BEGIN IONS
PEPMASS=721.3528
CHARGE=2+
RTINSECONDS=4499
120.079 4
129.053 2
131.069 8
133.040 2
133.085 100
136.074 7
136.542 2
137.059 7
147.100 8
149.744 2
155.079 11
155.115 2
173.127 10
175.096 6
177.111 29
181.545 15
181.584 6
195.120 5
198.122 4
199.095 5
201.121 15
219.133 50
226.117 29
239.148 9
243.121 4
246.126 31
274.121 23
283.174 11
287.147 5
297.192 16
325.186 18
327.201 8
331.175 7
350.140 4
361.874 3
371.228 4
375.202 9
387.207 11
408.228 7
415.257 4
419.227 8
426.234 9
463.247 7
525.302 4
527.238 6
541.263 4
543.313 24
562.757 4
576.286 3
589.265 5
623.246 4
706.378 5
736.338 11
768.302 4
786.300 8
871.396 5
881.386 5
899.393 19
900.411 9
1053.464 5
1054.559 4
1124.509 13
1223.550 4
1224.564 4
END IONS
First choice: C[Carbamidomethyl]LISDFYPGAVTV (0.99)
Elemental formula: C66H100N14O20S | Bond coverage: 8 of 12
Ions assigned:
219.133 → y2
246.126 → a2
226.117 → internal-PGA
543.313 → y6
274.121 → b2
899.393 → b7
325.186 → internal-PGAV
201.121 → y2-18
1124.509 → b10
736.338 → b6
387.207 → b3
426.234 → internal-PGAVT
136.074 → immonium Y
871.396 → a7
1053.464 → b9
589.265 → b5
706.378 → y7
881.386 → b7-18
371.228 → y4-18
120.079 → immonium F
525.302 → y6-18

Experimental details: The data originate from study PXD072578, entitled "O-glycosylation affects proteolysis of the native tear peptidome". Sampled organism(s): Homo sapiens. Recorded for this sample: material: tear fluid; extract: endogenous peptides (10 kDa filtrate). Digestion: none; peptides measured without protease treatment. Instrument: Orbitrap Eclipse, HCD.